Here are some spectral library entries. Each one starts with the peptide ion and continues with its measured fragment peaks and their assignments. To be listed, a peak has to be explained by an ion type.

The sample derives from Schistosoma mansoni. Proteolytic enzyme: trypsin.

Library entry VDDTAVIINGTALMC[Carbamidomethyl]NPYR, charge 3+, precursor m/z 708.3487
m/z 171.1126; intensity 895; assignment int AV
m/z 175.1188; intensity 1661; assignment y1+
m/z 185.1285; intensity 425; assignment int AL
m/z 215.1023; intensity 818; assignment b2+
m/z 270.1086; intensity 855; assignment int DTA-H2O
m/z 272.1597; intensity 723; assignment int TAV
m/z 284.1964; intensity 513; assignment int AVI
m/z 288.1187; intensity 592; assignment int DTA
m/z 314.0985; intensity 1171; assignment int DDT-H2O
m/z 330.1292; intensity 670; assignment b3+
m/z 332.1090; intensity 681; assignment int DDT
m/z 338.1819; intensity 3679; assignment y2+
m/z 387.1872; intensity 815; assignment int DTAV
m/z 403.1453; intensity 1613; assignment int DDTA
m/z 418.2085; intensity 1094; assignment y3-NH3+
m/z 435.2352; intensity 2167; assignment y3+
m/z 484.2050; intensity 494; assignment b5-H2O+
m/z 502.2148; intensity 3213; assignment b5+
m/z 532.2517; intensity 853; assignment y4-NH3+
m/z 549.2766; intensity 2177; assignment y4+
m/z 601.2834; intensity 1159; assignment b6+
m/z 714.3611; intensity 649; assignment b7+
m/z 840.3477; intensity 10000; assignment y6+
m/z 953.4313; intensity 6411; assignment y7+
m/z 1024.4716; intensity 5645; assignment y8+
m/z 1125.5172; intensity 908; assignment y9+
m/z 1182.5366; intensity 2715; assignment y10+
m/z 1278.5659; intensity 1040; assignment y11-H2O+
m/z 1296.5725; intensity 2312; assignment y11+
Estimated probability: 0.99

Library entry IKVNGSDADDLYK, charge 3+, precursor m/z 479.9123
m/z 129.1024; intensity 10000; assignment y1-H2O+
m/z 130.0864; intensity 3522; assignment y1-NH3+
m/z 136.0758; intensity 2513; assignment immonium Y
m/z 147.1127; intensity 4413; assignment y1+
m/z 242.1866; intensity 491; assignment b2+
m/z 292.1666; intensity 463; assignment y2-H2O+
m/z 302.0985; intensity 568; assignment int DAD
m/z 310.1758; intensity 4246; assignment y2+
m/z 344.1460; intensity 1146; assignment int DDL
m/z 423.2612; intensity 1375; assignment y3+
m/z 538.2892; intensity 2287; assignment y4+
m/z 653.3136; intensity 4140; assignment y5+
m/z 724.3523; intensity 2305; assignment y6+
m/z 839.3800; intensity 1710; assignment y7+
Estimated probability: 0.99

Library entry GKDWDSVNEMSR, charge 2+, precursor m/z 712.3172
m/z 102.0551; intensity 1006; assignment immonium E
m/z 169.0974; intensity 632; assignment b2-NH3+
m/z 175.1194; intensity 1130; assignment y1+
m/z 186.1237; intensity 3262; assignment b2+
m/z 262.1514; intensity 536; assignment y2+
m/z 274.1188; intensity 417; assignment int DW-CO
m/z 283.1401; intensity 1184; assignment b3-H2O+
m/z 301.1509; intensity 2556; assignment b3+
m/z 302.1132; intensity 475; assignment int DW
m/z 393.1913; intensity 1289; assignment y3+
m/z 459.2358; intensity 824; assignment a4+
m/z 487.2297; intensity 596; assignment b4+
m/z 522.2345; intensity 550; assignment y4+
m/z 619.2498; intensity 395; assignment y5-NH3+
m/z 636.2774; intensity 2620; assignment y5+
m/z 735.3488; intensity 1736; assignment y6+
m/z 822.3799; intensity 9624; assignment y7+
m/z 919.3966; intensity 420; assignment y8-H2O+
m/z 937.4037; intensity 8960; assignment y8+
m/z 1123.4832; intensity 8174; assignment y9+
m/z 1220.4951; intensity 714; assignment y10-H2O+
m/z 1221.4821; intensity 386; assignment y10-NH3+
m/z 1238.5095; intensity 10000; assignment y10+
Estimated probability: 0.99